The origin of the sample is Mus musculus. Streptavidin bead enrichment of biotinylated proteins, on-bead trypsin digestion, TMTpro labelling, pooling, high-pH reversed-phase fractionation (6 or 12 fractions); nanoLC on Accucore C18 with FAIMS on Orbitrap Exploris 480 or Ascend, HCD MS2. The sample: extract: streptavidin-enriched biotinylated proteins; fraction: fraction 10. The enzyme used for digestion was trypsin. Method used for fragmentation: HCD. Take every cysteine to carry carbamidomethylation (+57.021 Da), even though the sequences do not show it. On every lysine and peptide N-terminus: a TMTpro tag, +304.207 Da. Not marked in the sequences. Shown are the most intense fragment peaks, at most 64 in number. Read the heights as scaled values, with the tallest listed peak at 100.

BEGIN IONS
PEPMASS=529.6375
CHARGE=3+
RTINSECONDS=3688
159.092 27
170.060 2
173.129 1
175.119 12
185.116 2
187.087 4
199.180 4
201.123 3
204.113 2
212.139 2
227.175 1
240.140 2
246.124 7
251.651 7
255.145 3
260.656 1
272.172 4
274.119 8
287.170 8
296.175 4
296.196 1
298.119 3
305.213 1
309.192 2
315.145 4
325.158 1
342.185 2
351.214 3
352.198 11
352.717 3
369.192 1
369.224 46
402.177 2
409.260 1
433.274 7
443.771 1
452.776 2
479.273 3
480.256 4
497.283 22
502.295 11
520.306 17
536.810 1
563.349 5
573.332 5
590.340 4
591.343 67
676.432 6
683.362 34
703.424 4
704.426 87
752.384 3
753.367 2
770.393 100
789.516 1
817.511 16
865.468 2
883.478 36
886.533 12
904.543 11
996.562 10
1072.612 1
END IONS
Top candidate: QSALISWQPPR
Assignment confidence: 99%
Mods: only the fixed ones | Elemental formula: C66[13C]7H116N18[15N]2O19 | Precursor error: +0.3 ppm | Intensity explained: 91% | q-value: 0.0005 | Taxon: Mus musculus | Neutral mass: 1585.891 Da | Order not shown by the fragments: none
Fragment matches: 159.092 = W immonium, 173.129 = internal-IS-CO, 175.119 = y1, 185.116 = y3++, 199.180 = internal-LI-CO, 201.123 = internal-IS, 227.175 = internal-LI, 246.124 = internal-SW-CO, 255.145 = y2-NH3, 272.172 = y2, 274.119 = internal-SW, 305.213 = intact tag, 315.145 = internal-WQ, 342.185 = y5++, 351.214 = y3-H2O, 352.198 = y3-NH3, 369.224 = y3, 402.177 = internal-SWQ, 433.274 = b1, 479.273 = y4-H2O, 480.256 = y4-NH3, 497.283 = y4, 502.295 = b2-H2O, 520.306 = b2, 563.349 = a3, 573.332 = b3-H2O, 591.343 = b3, 676.432 = a4, 683.362 = y5, 704.426 = b4, 752.384 = y6-H2O, 753.367 = y6-NH3, 770.393 = y6, 789.516 = a5, 817.511 = b5, 865.468 = y7-H2O, 883.478 = y7, 886.533 = b6-H2O, 904.543 = b6, 996.562 = y8, 1072.612 = b7-H2O